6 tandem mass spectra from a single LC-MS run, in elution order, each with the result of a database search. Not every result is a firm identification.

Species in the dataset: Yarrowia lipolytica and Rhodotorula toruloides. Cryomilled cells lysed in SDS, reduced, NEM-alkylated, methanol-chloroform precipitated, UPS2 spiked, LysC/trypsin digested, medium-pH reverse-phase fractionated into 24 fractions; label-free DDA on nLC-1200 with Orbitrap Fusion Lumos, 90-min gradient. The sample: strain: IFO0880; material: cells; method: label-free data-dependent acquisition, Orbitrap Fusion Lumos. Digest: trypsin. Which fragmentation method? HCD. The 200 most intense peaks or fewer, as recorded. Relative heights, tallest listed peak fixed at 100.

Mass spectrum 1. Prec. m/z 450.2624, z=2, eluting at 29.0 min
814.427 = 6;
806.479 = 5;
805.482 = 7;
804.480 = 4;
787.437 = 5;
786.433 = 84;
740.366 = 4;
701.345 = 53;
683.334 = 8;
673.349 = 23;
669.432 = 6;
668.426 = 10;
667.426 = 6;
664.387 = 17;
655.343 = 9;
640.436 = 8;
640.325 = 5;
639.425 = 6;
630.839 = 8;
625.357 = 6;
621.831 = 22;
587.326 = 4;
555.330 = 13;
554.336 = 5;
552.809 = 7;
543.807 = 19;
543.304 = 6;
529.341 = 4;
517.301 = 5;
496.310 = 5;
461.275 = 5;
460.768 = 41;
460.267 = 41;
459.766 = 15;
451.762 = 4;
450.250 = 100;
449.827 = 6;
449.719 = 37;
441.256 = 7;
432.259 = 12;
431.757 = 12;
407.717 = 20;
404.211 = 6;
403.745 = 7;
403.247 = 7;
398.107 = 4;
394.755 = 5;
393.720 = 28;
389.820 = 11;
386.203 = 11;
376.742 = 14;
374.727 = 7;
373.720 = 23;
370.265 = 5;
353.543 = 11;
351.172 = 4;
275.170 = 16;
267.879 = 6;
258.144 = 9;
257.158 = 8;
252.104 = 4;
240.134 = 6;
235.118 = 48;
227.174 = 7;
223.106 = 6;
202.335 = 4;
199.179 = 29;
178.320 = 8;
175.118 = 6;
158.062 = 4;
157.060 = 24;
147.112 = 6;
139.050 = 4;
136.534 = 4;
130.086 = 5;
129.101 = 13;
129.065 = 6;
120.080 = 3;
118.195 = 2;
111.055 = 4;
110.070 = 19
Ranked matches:
- IISS[Dehydrated]IEQK: 0.45
- IIS[Dehydrated]SIEQK: 0.40
The doubt is over which residue is modified.
Assigned peaks, taking the likeliest candidate: 786.433: y7, 199.179: a2, 393.720: y7^2+, 673.349: y6, 275.170: y2, 129.101: y1-H2O, 386.203: y3-H2O, 258.144: y2-NH3, 655.343: y6-H2O, 257.158: y2-H2O, 227.174: b2, 441.256: precursor-H2O^2+, 625.357: b6, 147.112: y1, 404.211: y3, 787.437: y7 M+1, 517.301: y4, 130.086: y1-NH3, 496.310: b5

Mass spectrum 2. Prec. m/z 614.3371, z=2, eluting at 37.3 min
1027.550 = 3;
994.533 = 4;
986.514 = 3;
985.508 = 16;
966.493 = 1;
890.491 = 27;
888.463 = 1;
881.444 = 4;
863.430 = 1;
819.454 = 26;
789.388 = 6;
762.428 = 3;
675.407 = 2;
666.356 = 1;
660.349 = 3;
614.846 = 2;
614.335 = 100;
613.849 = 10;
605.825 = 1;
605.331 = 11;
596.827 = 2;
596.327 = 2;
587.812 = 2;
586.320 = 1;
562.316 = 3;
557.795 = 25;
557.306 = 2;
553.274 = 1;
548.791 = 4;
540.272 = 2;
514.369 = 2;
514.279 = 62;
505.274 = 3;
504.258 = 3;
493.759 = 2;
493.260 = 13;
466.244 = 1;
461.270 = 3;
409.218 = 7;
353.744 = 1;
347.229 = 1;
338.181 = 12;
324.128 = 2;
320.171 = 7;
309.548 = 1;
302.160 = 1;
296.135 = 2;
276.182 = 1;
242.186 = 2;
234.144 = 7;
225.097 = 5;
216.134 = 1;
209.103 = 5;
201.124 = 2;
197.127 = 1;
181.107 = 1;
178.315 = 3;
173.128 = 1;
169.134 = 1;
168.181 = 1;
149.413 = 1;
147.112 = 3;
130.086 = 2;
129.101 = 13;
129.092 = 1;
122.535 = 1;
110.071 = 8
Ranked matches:
- ISHAGSLTNLSK: 0.99
Assigned peaks: 614.335: precursor^2+, 514.279: y10^2+, 890.491: y9, 819.454: y8, 557.795: y11^2+, 129.101: y1-H2O, 338.181: b3, 605.331: precursor-H2O^2+, 110.071: imm. H, 320.171: b3-H2O, 234.144: y2, 409.218: b4, 225.097: int SH, 209.103: int HA, 548.791: y11-H2O^2+, 994.533: b10, 881.444: b9, 147.112: y1, 1027.550: y10, 505.274: y10-H2O^2+, 762.428: y7, 562.316: y5, 461.270: y4, 675.407: y6, 130.086: y1-NH3, 201.124: b2, 296.135: int SHA, 216.134: y2-H2O, 173.128: a2, 666.356: b7, 466.244: b5, 553.274: b6, 181.107: int HA-CO, 605.825: precursor-NH3^2+, 863.430: b9-H2O, 347.229: y3

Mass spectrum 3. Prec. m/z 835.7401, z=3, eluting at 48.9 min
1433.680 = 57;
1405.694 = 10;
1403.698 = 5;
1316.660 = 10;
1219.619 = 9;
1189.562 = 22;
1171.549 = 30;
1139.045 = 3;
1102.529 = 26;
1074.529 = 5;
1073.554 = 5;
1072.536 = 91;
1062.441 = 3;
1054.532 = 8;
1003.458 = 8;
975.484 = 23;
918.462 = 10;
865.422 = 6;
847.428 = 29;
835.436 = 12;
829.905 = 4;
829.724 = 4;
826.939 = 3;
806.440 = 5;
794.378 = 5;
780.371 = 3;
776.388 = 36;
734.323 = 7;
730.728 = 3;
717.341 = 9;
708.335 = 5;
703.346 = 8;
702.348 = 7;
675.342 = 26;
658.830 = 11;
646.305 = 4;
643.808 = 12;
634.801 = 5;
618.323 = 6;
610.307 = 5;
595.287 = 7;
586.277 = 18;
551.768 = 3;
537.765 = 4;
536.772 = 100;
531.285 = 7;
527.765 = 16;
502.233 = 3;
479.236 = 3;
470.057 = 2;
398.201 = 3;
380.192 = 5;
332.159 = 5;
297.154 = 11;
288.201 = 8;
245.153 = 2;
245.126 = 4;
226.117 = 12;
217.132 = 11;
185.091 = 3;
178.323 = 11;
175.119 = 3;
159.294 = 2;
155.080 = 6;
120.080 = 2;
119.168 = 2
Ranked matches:
- VETH[Oxidation]NHPTAVSPFPGAATGSGGEIR: 0.35
- VETHNH[Oxidation]PTAVSPFPGAATGSGGEIR: 0.35
- none of these: 0.30
The doubt is over which residue is modified.
Assigned peaks, taking the likeliest candidate: 536.772: y12^2+, 1072.536: y12, 1433.680: b13, 776.388: y8, 1171.549: b11-H2O, 847.428: y9, 675.342: y7, 1102.529: b10, 975.484: y11, 1189.562: b11, 586.277: b11-H2O^2+, 527.765: y12-H2O^2+, 226.117: int PGA, 643.808: b12^2+, 297.154: int PGAA, 217.132: int PF-CO, 658.830: y14^2+, 918.462: y10, 1405.694: a13, 1316.660: y14, 717.341: b13^2+, 1219.619: y13, 288.201: y2, 1003.458: b9, 1054.532: y12-H2O, 595.287: b11^2+, 702.348: y15^2+, 531.285: y5, 734.323: b6, 865.422: b17^2+, 155.080: int PG, 618.323: y6, 1403.698: y15, 708.335: b13-H2O^2+, 1074.529: a10, 610.307: y13^2+, 794.378: b15^2+, 634.801: b12-H2O^2+, 332.159: int SPF, 245.126: int PF, 829.905: b16^2+, 1139.045: y23^2+, 502.233: b9^2+, 175.119: y1, 551.768: b10^2+, 185.091: int SP, 398.201: int PGAAT, 479.236: y11-H2O^2+, 120.080: imm. F

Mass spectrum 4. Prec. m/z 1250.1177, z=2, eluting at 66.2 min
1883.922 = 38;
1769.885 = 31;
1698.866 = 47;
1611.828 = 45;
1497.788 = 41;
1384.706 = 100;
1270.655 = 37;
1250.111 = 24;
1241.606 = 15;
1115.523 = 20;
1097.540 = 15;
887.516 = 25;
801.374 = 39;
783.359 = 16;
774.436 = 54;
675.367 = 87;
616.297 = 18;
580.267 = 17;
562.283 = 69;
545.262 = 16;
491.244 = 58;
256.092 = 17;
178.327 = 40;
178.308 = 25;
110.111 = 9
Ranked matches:
- DGTVTAANASNLND[Dehydrated]GASALVLASQEK: 0.50
- DGTVTAANASNLNDGAS[Dehydrated]ALVLASQEK: 0.40
- none of these: 0.10
The doubt is over which residue is modified.
Assigned peaks, taking the likeliest candidate: 1384.706: y14, 675.367: y6, 562.283: y5, 491.244: y4, 774.436: y7, 1698.866: y17, 1611.828: y16, 1497.788: y15, 801.374: b9, 1883.922: y19, 1270.655: y13, 1769.885: y18, 887.516: y8, 1250.111: precursor^2+, 1115.523: b12, 616.297: b7, 256.092: b3-H2O, 783.359: b9-H2O, 545.262: b6, 1241.606: precursor-NH3^2+

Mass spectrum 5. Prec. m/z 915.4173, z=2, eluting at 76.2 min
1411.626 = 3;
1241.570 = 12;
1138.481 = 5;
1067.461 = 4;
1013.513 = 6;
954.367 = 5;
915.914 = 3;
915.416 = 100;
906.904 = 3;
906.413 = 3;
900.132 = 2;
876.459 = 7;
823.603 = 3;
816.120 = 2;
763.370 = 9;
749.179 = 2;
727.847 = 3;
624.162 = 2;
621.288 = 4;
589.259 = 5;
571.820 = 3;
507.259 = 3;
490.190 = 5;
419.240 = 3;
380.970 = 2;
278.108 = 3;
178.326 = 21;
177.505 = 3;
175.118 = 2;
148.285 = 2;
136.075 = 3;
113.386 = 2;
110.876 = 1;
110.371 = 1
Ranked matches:
- [Glu->pyro-Glu]-ETYNVC[Nethylmaleimide]HLATGDMLR: 0.75
- none of these: 0.25
Assigned peaks: 915.416: precursor^2+, 1241.570: y10, 763.370: y7, 876.459: y8, 1013.513: y9, 954.367: b7, 490.190: b4, 1138.481: b9, 589.259: b5, 1067.461: b8, 621.288: y10^2+, 727.847: y12^2+, 419.240: y3, 906.904: precursor-NH3^2+, 915.914: precursor^2+ M+1, 906.413: precursor-H2O^2+, 136.075: imm. Y, 507.259: y9^2+, 175.118: y1

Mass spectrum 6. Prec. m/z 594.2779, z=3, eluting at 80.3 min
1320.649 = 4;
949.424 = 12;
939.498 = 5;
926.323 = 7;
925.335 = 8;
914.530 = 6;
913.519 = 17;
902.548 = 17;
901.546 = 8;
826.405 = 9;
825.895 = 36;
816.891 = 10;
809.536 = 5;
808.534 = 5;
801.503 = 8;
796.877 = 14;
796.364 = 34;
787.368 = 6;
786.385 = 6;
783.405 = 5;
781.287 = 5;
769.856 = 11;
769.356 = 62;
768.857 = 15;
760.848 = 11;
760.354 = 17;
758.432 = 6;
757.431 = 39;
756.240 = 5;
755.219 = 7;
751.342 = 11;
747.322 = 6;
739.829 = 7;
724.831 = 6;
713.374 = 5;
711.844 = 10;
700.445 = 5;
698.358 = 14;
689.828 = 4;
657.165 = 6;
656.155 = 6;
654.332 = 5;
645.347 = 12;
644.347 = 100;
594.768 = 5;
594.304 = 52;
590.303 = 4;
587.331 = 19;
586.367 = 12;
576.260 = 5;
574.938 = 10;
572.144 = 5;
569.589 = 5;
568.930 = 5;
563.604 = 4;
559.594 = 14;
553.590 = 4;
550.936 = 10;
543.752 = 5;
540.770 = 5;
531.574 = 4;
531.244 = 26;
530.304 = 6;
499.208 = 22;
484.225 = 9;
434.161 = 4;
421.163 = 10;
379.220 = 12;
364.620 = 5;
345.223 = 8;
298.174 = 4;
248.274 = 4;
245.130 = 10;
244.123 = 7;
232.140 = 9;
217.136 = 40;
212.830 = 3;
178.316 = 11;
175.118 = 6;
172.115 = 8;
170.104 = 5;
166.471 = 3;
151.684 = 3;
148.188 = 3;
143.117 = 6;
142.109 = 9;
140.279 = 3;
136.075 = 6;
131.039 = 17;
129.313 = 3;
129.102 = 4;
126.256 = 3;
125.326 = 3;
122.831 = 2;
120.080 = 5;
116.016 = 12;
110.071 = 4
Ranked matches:
- MLDDQVIGVLGGGQLGR with an iron(III) ion in place of three protons (+52.911 Da); the site is not settled: 0.90
Assigned peaks: 644.347: y7, 217.136: a2, 757.431: y8, 587.331: y6, 760.354: y15-NH3^2+, 913.519: y10, 768.857: y15^2+, 645.347: y7 M+1, 379.220: y8^2+, 245.130: b2, 816.891: y16-NH3^2+, 232.140: y2, 345.223: y3, 925.335: b8, 755.219: b6, 530.304: y5, 656.155: b5, 758.432: y8 M+1, 914.530: y10 M+1, 175.118: y1